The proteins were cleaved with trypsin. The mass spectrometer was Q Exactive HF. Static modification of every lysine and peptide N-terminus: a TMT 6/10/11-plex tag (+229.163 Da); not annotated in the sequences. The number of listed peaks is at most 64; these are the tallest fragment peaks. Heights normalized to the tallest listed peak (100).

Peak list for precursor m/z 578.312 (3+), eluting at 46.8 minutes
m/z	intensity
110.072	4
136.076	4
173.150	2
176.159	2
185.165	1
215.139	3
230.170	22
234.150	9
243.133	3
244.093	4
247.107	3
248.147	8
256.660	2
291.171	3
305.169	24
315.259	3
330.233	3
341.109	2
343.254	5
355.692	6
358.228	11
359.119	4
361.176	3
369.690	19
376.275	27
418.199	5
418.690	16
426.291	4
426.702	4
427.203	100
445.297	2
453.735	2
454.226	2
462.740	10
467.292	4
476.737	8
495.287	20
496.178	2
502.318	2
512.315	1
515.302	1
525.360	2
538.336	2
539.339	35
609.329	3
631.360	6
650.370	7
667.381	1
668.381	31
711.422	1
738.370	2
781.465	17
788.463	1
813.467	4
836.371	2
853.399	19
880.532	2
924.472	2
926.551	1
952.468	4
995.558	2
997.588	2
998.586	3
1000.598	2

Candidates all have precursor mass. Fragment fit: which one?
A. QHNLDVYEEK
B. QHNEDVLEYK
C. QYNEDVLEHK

QHNEDVLEYK, labeled B. A count of matched b and y ions gives 6 for A, 17 for B and 2 for C.

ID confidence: confident
Ion assignments:
110.07,imm(H)
136.08,imm(Y)
215.14,internal-LE-CO
230.17,cleaved tag
243.13,internal-LE
244.09,internal-NE
248.15,b2^2
305.17,b3^2
330.23,a1
341.11,internal-NED-H2O
358.23,b1
359.12,internal-NED
361.18,b4-NH3^2
369.69,b4^2
376.28,y1
418.20,b5-H2O^2
418.69,b5-NH3^2
427.20,b5^2
467.29,a2
476.74,b6^2
495.29,b2
496.18,internal-HNED
539.34,y2
609.33,b3
650.37,y3-H2O
668.38,y3
738.37,b4
781.47,y4
836.37,b5-NH3
853.40,b5
880.53,y5
924.47,a6
952.47,b6
995.56,y6